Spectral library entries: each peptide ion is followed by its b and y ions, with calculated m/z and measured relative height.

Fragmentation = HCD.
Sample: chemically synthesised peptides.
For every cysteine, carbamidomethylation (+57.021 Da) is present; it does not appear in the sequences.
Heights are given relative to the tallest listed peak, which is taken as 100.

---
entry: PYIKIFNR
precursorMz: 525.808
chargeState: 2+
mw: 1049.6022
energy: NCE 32
data:
  175.119: 9.0  # y1
  261.123: 100.0  # b2
  289.162: 4.0  # y2
  339.208: 10.0  # y5^2
  374.207: 18.0  # b3
  395.750: 9.0  # y6^2
  436.230: 26.0  # y3
  477.282: 26.0  # y7^2
  502.302: 5.0  # b4
  549.314: 60.0  # y4
  615.386: 5.0  # b5
  677.409: 95.0  # y5
  790.493: 88.0  # y6
  953.557: 28.0  # y7

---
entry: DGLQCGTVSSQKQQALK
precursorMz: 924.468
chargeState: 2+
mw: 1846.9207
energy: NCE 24
data:
  147.113: 7.3  # y1
  260.197: 16.7  # y2
  286.140: 16.7  # b3
  331.234: 14.6  # y3
  414.198: 20.8  # b4
  459.293: 13.5  # y4
  574.229: 20.8  # b5
  587.351: 18.8  # y5
  637.857: 7.3  # y12^2
  715.446: 14.6  # y6
  717.872: 40.6  # y13^2
  732.298: 17.7  # b7
  781.901: 43.8  # y14^2
  794.873: 17.7  # b15^2
  831.367: 10.4  # b8
  838.443: 6.2  # y15^2
  843.505: 9.4  # y7
  851.415: 15.6  # b16^2
  866.954: 100.0  # y16^2
  930.537: 25.0  # y8
  1017.569: 69.8  # y9
  1116.637: 29.2  # y10
  1217.685: 16.7  # y11
  1274.706: 43.8  # y12
  1389.643: 11.5  # b13
  1434.737: 35.4  # y13
  1562.796: 8.3  # y14
  1588.738: 7.3  # b15

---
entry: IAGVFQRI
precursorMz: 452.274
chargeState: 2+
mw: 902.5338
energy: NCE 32
data:
  132.102: 2.0  # y1
  185.128: 25.0  # b2
  242.150: 16.0  # b3
  282.169: 2.0  # y4^2
  288.203: 4.0  # y2
  416.262: 7.0  # y3
  563.330: 46.0  # y4
  662.398: 7.0  # y5
  719.420: 100.0  # y6
  790.457: 78.0  # y7